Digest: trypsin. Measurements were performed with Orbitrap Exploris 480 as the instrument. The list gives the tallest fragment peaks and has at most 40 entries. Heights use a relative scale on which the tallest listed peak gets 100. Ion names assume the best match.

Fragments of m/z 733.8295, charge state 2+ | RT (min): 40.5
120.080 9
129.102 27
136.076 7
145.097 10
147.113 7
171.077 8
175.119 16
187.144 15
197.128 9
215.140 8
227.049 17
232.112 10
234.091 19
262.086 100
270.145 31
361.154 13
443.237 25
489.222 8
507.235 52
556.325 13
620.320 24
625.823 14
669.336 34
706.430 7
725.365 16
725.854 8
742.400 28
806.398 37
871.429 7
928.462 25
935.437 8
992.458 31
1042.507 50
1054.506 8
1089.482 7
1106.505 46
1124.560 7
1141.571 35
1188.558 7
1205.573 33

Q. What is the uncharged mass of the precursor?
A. Using (m/z − 1.00728) × 2, the mass is 1465.644 Da.

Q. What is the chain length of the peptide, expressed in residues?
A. Length: 12 residues.

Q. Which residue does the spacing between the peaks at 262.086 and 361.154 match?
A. The distance between the peaks is 99.068, which fits the residue mass of valine (V), 99.068.

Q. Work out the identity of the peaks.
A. b2 at 262.086; y4 at 507.235; y9-64 at 1042.507; y9 at 1106.505; y6 at 806.398; y10-64 at 1141.571; y10 at 1205.573; y8 at 992.458; y6-64 at 742.400; y4-64 at 443.237; y8-64 at 928.462; y5 at 620.320; a2 at 234.091; y1 at 175.119; b3 at 361.154; y7 at 935.437; y4-18 at 489.222; y9-17 at 1089.482

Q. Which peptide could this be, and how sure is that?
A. TC[Carbamidomethyl]VNGEWIGQM[Oxidation]R
Match confidence: firm
Competing matches: none found

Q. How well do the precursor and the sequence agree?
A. The deviation from the calculated m/z of 733.8294 is +0.2 ppm.

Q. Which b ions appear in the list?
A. b2 and b3.

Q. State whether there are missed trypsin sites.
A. No site was missed.

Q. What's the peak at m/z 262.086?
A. The identity of the m/z 262.086 peak is b2: the first 2 residues (TC), charge 1+.